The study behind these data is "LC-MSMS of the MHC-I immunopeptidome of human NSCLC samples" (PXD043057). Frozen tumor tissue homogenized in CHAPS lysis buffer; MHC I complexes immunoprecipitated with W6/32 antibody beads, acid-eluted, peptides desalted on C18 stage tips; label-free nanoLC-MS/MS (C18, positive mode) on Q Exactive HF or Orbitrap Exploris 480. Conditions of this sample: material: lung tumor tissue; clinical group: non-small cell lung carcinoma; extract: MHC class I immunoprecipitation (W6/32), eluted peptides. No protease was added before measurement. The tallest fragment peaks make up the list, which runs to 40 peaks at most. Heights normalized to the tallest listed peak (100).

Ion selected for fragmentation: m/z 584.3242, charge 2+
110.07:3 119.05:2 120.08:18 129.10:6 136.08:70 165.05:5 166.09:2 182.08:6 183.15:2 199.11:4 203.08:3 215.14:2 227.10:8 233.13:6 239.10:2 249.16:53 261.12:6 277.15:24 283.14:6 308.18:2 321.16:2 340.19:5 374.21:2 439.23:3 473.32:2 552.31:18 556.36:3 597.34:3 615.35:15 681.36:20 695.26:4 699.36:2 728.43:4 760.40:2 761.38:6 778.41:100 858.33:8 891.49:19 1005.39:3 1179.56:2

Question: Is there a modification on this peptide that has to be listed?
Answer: No modifications to list.

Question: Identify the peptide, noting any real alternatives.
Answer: YLLPELTRY (confidence 0.99)

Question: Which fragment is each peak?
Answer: Imm-Y 136.08; y1+ 182.08; internal-PE-CO 199.11; internal-LT 215.14; internal-PE 227.10; a2+ 249.16; b2+ 277.15; y2-NH3+ 321.16; internal-LPE 340.19; y3+ 439.23; y4+ 552.31; internal-PELTR 597.34; y5+ 681.36; y6-H2O+ 760.40; y6-NH3+ 761.38; y6+ 778.41; y7+ 891.49

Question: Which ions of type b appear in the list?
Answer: b2.